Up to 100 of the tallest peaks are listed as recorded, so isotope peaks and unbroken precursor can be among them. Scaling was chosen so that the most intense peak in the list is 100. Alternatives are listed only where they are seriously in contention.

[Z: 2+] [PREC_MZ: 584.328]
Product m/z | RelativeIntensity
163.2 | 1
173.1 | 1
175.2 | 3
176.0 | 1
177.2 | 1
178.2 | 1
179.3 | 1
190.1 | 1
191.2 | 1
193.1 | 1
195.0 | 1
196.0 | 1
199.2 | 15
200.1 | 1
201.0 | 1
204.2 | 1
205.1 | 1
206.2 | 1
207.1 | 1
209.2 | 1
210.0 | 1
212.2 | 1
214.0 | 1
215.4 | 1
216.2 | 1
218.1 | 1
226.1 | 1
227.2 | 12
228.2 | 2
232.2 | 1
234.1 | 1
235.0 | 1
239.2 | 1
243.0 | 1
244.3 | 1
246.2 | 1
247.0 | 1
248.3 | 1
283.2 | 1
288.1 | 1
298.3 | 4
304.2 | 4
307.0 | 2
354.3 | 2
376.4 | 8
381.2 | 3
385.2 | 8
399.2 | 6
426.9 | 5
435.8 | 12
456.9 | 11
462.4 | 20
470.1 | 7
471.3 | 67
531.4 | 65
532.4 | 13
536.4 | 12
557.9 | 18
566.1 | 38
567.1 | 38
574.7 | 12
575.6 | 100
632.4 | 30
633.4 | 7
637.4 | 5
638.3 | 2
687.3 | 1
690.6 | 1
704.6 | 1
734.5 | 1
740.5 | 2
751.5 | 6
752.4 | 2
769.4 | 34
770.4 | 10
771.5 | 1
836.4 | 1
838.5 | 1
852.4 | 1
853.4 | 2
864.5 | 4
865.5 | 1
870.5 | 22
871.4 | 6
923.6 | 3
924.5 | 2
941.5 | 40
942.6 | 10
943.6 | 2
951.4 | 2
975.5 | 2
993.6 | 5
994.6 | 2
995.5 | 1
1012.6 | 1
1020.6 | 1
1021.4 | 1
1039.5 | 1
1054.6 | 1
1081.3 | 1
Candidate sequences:
- LIATHTNLER, 99%
Modified residues: none
Elemental formula: C50H86N16O16
Bond coverage: 8 of 9
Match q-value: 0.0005
Organism: Saccharomyces cerevisiae
Annotation: 575.6 is precursor-H2O++, 471.3 is y(8)++, 531.4 is y(4)+, 941.5 is y(8)+, 769.4 is y(6)+, 632.4 is y(5)+, 870.5 is y(7)+, 462.4 is y(8)-H2O++, 199.2 is a(2)+, 532.4 is y(4)+ 13C, 435.8 is y(7)++, 536.4 is b(5)+, 227.2 is b(2)+, 770.4 is y(6)+ 13C, 942.6 is y(8)+ 13C, 385.2 is y(6)++, 633.4 is y(5)+ 13C, 871.4 is y(7)+ 13C, 751.5 is b(7)+, 993.6 is b(9)+, 637.4 is b(6)+, 426.9 is y(7)-H2O++, 304.2 is y(2)+, 298.3 is b(3)+, 864.5 is b(8)+, 381.2 is b(4)-H2O+, 923.6 is y(8)-H2O+, 175.2 is y(1)+, 994.6 is b(9)+ 13C, 638.3 is b(6)+ 13C, 865.5 is b(8)+ 13C

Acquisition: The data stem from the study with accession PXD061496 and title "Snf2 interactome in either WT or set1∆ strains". The sample originates from Saccharomyces cerevisiae. The sample: material: Snf2-GFP affinity purification; extract: GFP nanobody pull-down, in-gel trypsin digest. enzyme=trypsin. What were the spectra measured on? Orbitrap Fusion. MS2 resolution: low (0.5 m/z tolerance).